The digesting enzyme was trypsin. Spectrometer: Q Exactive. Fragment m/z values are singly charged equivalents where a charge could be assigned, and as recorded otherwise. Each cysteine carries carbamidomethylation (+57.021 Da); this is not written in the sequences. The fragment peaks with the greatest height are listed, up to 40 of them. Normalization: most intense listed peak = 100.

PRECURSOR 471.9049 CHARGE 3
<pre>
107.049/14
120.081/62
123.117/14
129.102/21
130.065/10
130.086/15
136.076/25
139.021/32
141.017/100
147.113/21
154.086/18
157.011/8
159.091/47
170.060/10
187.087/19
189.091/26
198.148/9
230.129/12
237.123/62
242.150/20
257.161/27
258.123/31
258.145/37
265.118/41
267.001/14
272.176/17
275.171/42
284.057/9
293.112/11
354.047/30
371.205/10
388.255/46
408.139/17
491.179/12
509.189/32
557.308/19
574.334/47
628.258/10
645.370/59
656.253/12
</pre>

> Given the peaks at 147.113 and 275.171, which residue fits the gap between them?
That is a gap of 128.058, so it matches glutamine (Q) (residue mass 128.059).

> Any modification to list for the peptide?
No, none.

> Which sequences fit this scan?
  TYEDFLAWIQK, 0.99

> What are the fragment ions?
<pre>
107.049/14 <none>
120.081/62 <imm. F>
123.117/14 <none>
129.102/21 <y1-H2O>
130.065/10 <none>
130.086/15 <y1-NH3>
136.076/25 <imm. Y>
139.021/32 <none>
141.017/100 <none>
147.113/21 <y1>
154.086/18 <none>
157.011/8 <none>
159.091/47 <imm. W>
170.060/10 <none>
187.087/19 <none>
189.091/26 <none>
198.148/9 <none>
230.129/12 <AW-CO internal>
237.123/62 <a2>
242.150/20 <IQ internal>
257.161/27 <y2-H2O>
258.123/31 <AW internal>
258.145/37 <y2-NH3>
265.118/41 <b2>
267.001/14 <none>
272.176/17 <none>
275.171/42 <y2>
284.057/9 <none>
293.112/11 <YE internal>
354.047/30 <none>
371.205/10 <LAW internal>
388.255/46 <y3>
408.139/17 <YED internal>
491.179/12 <b4-H2O>
509.189/32 <b4>
557.308/19 <y4-NH3>
574.334/47 <y4>
628.258/10 <a5>
645.370/59 <y5>
656.253/12 <b5>
</pre>